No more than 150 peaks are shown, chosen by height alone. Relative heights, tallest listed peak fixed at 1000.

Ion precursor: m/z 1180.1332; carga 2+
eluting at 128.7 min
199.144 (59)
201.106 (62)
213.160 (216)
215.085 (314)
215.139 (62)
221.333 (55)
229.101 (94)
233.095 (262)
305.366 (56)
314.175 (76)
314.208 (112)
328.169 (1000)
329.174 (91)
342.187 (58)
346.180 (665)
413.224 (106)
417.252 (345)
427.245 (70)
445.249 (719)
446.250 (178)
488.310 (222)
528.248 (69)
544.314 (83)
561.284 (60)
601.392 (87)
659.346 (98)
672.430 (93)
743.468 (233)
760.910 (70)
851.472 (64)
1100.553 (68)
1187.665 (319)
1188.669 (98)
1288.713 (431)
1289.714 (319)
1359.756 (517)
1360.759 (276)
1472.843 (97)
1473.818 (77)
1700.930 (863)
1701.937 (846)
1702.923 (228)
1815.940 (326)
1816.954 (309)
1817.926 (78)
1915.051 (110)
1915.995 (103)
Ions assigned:
m/z 199.144: int(VV)
m/z 201.106: int(PM-CO)
m/z 213.160: int(IV)
m/z 215.085: b2-H2O+
m/z 215.139: int(TI)
m/z 229.101: int(PM)
m/z 233.095: b2+
m/z 314.208: int(TIV)
m/z 328.169: b3-H2O+
m/z 329.174: b3-H2O+ isotope
m/z 342.187: int(PML)
m/z 346.180: b3+
m/z 413.224: int(PMLA)
m/z 417.252: a4+
m/z 445.249: b4+
m/z 446.250: b4+ isotope
m/z 488.310: y4+
m/z 544.314: b5+
m/z 601.392: y5+
m/z 659.346: b6+
m/z 672.430: y6+
m/z 743.468: y7+
m/z 1187.665: y12+
m/z 1188.669: y12+ isotope
m/z 1288.713: y13+
m/z 1289.714: y13+ isotope
m/z 1359.756: y14+
m/z 1360.759: y14+ isotope
m/z 1472.843: y15+
m/z 1700.930: y17+
m/z 1701.937: y17+ isotope
m/z 1815.940: y18+
m/z 1816.954: y18+ isotope
Leading candidate: MTIVVDPMLATGNSSVAAIDLLK 99%
Modifications: none
Monoisotopic mass: 2358.2539 Da
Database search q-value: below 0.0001
Precursor neutral mass: 2358.252 Da

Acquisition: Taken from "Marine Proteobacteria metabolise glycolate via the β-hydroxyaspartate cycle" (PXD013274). The sample was taken from Paracoccus denitrificans PD1222. Conditions of this sample: strain: PD1222; material: cells; time: mid-exponential phase; extract: SDS lysate, tryptic peptides (SP3). enzyme=trypsin. For these measurements the instrument was Q Exactive.